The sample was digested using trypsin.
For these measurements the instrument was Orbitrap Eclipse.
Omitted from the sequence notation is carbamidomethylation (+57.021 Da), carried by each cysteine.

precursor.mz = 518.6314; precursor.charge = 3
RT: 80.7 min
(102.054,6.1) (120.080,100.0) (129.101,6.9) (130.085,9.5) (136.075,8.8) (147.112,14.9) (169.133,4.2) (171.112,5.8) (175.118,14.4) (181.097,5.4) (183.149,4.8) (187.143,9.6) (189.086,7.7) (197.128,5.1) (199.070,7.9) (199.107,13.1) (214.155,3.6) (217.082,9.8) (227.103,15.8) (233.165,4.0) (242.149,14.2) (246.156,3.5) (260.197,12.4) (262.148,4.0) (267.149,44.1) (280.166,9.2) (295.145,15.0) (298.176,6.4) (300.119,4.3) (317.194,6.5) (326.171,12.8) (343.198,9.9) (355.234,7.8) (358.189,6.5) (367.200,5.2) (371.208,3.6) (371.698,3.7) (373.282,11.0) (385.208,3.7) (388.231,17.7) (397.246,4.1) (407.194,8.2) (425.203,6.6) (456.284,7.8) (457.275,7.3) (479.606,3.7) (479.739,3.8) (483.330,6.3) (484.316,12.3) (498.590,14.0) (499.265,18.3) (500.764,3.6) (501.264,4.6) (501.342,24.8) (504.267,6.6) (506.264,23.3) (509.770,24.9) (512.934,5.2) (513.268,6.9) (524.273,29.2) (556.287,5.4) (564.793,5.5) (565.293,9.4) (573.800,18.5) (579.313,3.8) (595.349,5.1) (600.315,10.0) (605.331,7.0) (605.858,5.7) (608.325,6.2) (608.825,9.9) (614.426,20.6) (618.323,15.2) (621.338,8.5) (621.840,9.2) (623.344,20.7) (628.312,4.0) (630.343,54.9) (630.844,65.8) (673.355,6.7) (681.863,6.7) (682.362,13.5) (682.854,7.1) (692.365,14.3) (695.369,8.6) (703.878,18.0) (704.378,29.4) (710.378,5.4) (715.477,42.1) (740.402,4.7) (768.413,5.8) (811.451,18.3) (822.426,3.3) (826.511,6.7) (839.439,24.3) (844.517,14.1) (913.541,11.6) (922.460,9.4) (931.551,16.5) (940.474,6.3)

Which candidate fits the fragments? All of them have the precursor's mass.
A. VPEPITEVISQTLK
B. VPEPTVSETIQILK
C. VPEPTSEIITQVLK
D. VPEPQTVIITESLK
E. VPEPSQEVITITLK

B; VPEPTVSETIQILK. Count the b and y ions that match: 4 for A, 15 for B, 5 for C, 4 for D and 4 for E.

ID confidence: confident, 98%
Peak annotations: 147.112 (y1), 260.197 (y2), 373.282 (y3), 187.143 (y3 2+), 501.342 (y4), 614.426 (y5), 715.477 (y6), 844.517 (y7), 931.551 (y8), 197.128 (b2), 326.171 (b3), 524.273 (b5), 623.344 (b6), 710.378 (b7), 940.474 (b9), 129.101 (y1-H2O), 130.085 (y1-NH3), 483.330 (y4-H2O), 484.316 (y4-NH3), 826.511 (y7-H2O), 913.541 (y8-H2O), 457.275 (y8-H2O 2+), 605.858 (y11-H2O 2+), 506.264 (b5-H2O), 605.331 (b6-H2O), 692.365 (b7-H2O), 922.460 (b9-H2O), 169.133 (a2), 298.176 (a3), 595.349 (a6), 343.198 (int TIQ), 355.234 (int IQI), 385.208 (int PTVS), 425.203 (int PEPT), 456.284 (int TIQI), 102.054 (Imm-E)